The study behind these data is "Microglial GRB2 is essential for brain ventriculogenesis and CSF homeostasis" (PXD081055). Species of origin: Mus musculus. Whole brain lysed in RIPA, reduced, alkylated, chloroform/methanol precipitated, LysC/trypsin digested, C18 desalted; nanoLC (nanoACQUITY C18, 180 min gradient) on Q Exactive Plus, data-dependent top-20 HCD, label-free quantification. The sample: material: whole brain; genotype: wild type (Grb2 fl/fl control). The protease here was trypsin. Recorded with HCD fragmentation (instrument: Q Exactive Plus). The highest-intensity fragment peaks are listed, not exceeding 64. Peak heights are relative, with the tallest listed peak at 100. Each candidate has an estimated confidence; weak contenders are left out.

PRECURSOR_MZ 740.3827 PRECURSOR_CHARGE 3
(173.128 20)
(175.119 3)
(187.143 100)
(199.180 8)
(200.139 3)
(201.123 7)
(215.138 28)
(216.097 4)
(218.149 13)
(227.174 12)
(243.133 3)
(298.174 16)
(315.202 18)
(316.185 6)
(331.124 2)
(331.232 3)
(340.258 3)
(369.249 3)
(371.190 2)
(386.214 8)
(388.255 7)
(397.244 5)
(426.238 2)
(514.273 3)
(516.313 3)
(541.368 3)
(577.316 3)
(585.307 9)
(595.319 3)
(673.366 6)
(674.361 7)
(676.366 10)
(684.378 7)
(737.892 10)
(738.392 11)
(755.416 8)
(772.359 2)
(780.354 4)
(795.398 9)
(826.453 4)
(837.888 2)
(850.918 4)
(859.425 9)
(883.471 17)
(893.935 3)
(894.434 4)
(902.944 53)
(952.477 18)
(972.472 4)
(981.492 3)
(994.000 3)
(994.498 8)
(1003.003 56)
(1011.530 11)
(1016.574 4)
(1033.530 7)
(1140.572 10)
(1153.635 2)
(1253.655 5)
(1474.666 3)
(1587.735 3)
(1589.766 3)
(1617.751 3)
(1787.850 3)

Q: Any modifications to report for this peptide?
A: Negative.

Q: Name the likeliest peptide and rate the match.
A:
- TITVSQDEGVRPSTTMQGLAK	99%

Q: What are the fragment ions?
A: 187.143: a2, 200.139: y2-H2O, 201.123: y2-NH3, 215.138: b2, 216.097: int. SQ, 218.149: y2, 298.174: b3-H2O, 316.185: b3, 331.124: int. SQD, 331.232: y3, 388.255: y4, 397.244: b4-H2O, 516.313: y5, 595.319: y11²⁺, 673.366: y13²⁺, 737.892: y14²⁺, 738.392: y14²⁺+i, 795.398: y15²⁺, 850.918: y16-NH3²⁺, 859.425: y16²⁺, 893.935: y17-H2O²⁺, 894.434: y17-NH3²⁺, 902.944: y17²⁺, 952.477: y18²⁺, 994.000: y19-H2O²⁺, 1003.003: y19²⁺, 1033.530: y10, 1787.850: y17-NH3

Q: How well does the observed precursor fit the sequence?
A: We calculate m/z 740.3827, so the error is 0.0 ppm.